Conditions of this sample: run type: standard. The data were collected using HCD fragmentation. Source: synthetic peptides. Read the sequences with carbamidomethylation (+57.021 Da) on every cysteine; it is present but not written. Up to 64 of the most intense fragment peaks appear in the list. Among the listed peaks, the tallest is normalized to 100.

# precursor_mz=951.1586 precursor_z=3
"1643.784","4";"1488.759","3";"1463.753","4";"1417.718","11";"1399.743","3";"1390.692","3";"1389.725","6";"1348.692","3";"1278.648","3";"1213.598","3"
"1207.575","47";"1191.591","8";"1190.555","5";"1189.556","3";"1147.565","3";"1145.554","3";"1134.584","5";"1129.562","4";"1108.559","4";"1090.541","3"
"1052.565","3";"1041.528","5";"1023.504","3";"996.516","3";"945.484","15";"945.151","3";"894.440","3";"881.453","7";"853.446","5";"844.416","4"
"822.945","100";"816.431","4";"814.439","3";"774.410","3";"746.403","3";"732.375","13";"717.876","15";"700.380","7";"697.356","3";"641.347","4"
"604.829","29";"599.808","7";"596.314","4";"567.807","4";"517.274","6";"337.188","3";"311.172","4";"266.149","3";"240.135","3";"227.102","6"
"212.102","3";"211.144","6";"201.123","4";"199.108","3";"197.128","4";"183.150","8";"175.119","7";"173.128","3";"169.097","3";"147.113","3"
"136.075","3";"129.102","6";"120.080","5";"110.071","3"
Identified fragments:
- y1 +R, 175.12
- y5, 517.27
- y6 2+ +R, 337.19
- y13 2+, 604.83
- y15 2+ +PE, 717.88
- y16 2+ +L, 774.41
- y17 2+ +P, 822.95
- y22 2+, 1134.58
- b7, 697.36
- b8 +F, 844.42
- b9 +T, 945.48
- b11 +FD, 1207.58
- b13 +PL, 1417.72
- b15 +PE, 1643.78
- y9-NH3, 881.45
- y13-NH3 2+, 596.31
- y17-NH3 2+, 814.44
- b11-H2O, 1189.56
- b11-NH3, 1190.56
- a8, 816.43
- a13, 1389.73
- parent-H2O 3+, 945.15
- internal PA, 169.10
- internal PL-CO, 183.15
- internal PE-CO, 199.11
- internal PL, 211.14
- internal PE, 227.10
- internal PAA, 240.14
- internal PAAA, 311.17
- F immonium, 120.08
Potential peptides:
* RGSGPEIFTFDPLPEPAAAPAGRPSASR: 0.90
Calculated mass: 2850.4413 Da
Bond coverage: 11 of 27
Order taken from the database: R1-E6, F10-D11, P14-E15, P16-G22, P24-S27